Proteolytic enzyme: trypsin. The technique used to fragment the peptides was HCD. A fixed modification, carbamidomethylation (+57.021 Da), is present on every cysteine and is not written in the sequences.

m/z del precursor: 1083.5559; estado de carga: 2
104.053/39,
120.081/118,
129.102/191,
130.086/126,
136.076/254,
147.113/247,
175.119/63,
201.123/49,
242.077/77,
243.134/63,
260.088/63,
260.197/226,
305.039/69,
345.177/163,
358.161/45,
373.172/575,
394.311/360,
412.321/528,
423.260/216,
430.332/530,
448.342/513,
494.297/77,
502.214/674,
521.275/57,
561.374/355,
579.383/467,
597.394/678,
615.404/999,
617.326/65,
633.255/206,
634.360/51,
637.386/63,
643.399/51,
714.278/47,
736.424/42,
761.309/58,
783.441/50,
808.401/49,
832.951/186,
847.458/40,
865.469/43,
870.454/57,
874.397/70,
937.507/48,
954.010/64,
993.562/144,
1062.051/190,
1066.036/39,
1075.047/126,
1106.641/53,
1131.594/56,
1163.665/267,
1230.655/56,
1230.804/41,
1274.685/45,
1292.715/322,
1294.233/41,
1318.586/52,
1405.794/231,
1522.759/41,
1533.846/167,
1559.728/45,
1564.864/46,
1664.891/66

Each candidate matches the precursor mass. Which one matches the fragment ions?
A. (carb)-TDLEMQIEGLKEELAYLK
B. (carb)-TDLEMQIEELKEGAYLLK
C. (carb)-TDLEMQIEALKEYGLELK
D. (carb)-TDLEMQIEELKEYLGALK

Select A ((carb)-TDLEMQIEGLKEELAYLK). Tally of matched b and y ions: 22 for A, 16 for B, 15 for C and 15 for D.

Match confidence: 99%
Fragment assignments: 147.113: y1, 260.197: y2, 423.260: y3, 494.297: y4, 736.424: y6, 865.469: y7, 993.562: y8, 1106.641: y9, 1163.665: y10, 1292.715: y11, 1405.794: y12, 1533.846: y13, 1664.891: y14, 832.951: y14++, 954.010: y16++, 260.088: b2, 373.172: b3, 502.214: b4, 633.255: b5, 761.309: b6, 874.397: b7, 1559.728: b13, 129.102: y1-H2O, 130.086: y1-NH3, 847.458: y7-H2O, 242.077: b2-H2O, 345.177: a3, 1075.047: precursor-NH3++, 243.134: int LE, 358.161: int DLE, 104.053: Imm-M, 136.076: Imm-Y